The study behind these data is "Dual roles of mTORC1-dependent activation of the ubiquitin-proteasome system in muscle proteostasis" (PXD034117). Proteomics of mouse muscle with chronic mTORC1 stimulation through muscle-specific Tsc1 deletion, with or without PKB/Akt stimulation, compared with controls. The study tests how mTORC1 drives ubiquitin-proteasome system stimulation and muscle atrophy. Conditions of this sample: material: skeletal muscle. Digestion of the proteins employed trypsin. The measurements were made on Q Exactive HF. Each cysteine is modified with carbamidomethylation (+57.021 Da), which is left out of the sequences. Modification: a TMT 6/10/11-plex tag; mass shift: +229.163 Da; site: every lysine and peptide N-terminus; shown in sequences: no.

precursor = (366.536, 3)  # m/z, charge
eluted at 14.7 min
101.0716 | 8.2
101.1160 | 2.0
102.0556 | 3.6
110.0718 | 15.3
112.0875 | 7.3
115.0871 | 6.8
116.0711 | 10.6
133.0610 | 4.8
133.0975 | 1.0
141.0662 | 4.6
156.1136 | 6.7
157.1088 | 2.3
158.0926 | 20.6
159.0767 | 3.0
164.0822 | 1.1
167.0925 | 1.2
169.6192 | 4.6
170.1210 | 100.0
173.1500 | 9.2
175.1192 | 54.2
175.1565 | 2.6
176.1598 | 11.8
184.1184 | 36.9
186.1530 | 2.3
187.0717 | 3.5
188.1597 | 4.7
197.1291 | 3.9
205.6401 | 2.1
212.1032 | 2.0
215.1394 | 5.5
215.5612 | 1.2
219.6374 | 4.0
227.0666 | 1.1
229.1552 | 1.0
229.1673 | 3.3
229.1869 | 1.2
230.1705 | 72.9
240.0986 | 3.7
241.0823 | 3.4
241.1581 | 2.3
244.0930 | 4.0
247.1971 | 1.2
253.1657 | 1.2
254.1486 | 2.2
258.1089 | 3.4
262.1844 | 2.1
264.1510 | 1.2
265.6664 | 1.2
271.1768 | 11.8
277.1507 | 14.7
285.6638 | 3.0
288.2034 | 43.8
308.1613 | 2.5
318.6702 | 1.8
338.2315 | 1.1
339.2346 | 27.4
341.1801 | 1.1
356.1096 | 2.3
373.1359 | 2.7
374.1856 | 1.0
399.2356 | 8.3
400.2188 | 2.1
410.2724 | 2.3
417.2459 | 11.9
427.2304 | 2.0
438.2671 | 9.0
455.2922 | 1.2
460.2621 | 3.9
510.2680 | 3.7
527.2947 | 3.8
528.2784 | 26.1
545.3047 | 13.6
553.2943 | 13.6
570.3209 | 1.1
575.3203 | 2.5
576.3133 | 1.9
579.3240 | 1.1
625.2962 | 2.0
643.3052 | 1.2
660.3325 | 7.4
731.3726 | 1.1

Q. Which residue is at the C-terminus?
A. Arginine, symbol R.

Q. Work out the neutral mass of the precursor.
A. Neutral mass: 1096.586 Da; formula: (m/z − 1.00728) × 3.

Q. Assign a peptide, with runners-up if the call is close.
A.
1) HADQEIR - confident, 99%

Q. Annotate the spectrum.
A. 230.1705 (whole tag), 175.1192 (y1+), 288.2034 (y2+), 184.1184 (b1++), 339.2346 (a1+), 528.2784 (y4-NH3+), 158.0926 (y1-NH3+), 110.0718 (immonium H), 277.1507 (b3++), 545.3047 (y4+), 553.2943 (b3+), 417.2459 (y3+), 271.1768 (y2-NH3+), 438.2671 (b2+), 399.2356 (y3-H2O+), 101.0716 (immonium Q), 660.3325 (y5+), 112.0875 (immonium R-NH3), 244.0930 (internal DQ), 219.6374 (b2++), 527.2947 (y4-H2O+), 240.0986 (internal QE-H2O), 102.0556 (immonium E), 187.0717 (internal AD), 258.1089 (internal QE), 159.0767 (internal AD-CO), 373.1359 (internal DQE), 410.2724 (a2+), 157.1088 (y1-H2O+), 400.2188 (y3-NH3+), 264.1510 (y4-H2O++), 643.3052 (y5-NH3+), 731.3726 (y6+), 341.1801 (b4++)

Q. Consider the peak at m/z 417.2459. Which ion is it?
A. You are looking at y3+ at m/z 417.2459, which corresponds to the last 3 residues (EIR), charge 1+.